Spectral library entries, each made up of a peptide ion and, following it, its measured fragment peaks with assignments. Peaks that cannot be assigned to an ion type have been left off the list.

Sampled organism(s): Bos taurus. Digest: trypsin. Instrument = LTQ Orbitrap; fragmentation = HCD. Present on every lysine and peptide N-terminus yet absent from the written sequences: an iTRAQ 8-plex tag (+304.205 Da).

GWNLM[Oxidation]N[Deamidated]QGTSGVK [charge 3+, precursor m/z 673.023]
662.353(100) = b3 | 451.315(90) = y1 | 775.437(58) = b4 | 694.436(42) = y4 | 607.405(39) = y3
362.230(30) = b1 | 852.503(27) = y6 | 548.308(27) = b2 | 922.470(22) = b5 | 550.386(20) = y2
520.316(15) = a2 | 1037.502(14) = b6 | 747.442(14) = a4 | 858.474(13) = b5-CH4SO | 834.498(12) = y6-H2O
795.488(11) = y5 | 973.501(11) = b6-CH4SO | 244.093(9) = int N[Deamidated]Q | 263.069(8) = int M[Oxidation]N[Deamidated] | 963.547(7) = y7-NH3
1095.589(6) = y8 | 1165.563(6) = b7
Chance of being right: 98%

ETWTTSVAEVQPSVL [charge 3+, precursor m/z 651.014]
992.496(100) = b6-H2O | 535.301(85) = b2 | 721.380(83) = b3 | 434.253(74) = b1 | 415.255(68) = y4
159.091(49) = Imm-W | 266.149(43) = int PSV-H2O | 1010.506(39) = b6 | 1309.653(38) = b9 | 804.417(37) = b4-H2O
822.426(36) = b4 | 231.170(36) = y2 | 132.102(34) = y1 | 300.155(34) = int VAE | 284.160(34) = int PSV
517.290(31) = b2-H2O | 1180.615(25) = b8 | 905.466(25) = b5-H2O | 1109.573(24) = b7 | 1091.566(23) = b7-H2O
923.475(22) = b5
Chance of being right: 99%

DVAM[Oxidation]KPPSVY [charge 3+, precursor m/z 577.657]
585.341(100) = b5 2+ | 562.285(80) = y5 | 491.311(60) = a2 | 420.237(59) = b1 | 305.210(48) = cleaved tag
590.342(41) = b3 | 519.307(39) = b2 | 264.134(24) = int PPS-H2O | 282.145(21) = int PPS | 737.375(18) = b4
182.081(18) = y1 | 136.076(15) = Imm-Y | 381.212(13) = y7 3+ | 284.161(13) = int PSV
Chance of being right: 99%

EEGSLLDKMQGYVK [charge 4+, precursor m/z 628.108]
451.317(100) = y1 | 707.347(52) = b4 | 820.429(51) = b5 | 136.076(42) = Imm-Y | 689.332(41) = b4-H2O
550.383(41) = y2 | 740.923(39) = b8 2+ | 770.471(39) = y4 | 434.249(34) = b1 | 305.210(32) = cleaved tag
563.297(20) = b2 | 1048.544(20) = b7 | 620.318(19) = b3 | 806.442(17) = b9 2+ | 898.980(16) = b11 2+
802.428(15) = b5-H2O
Chance of being right: 99%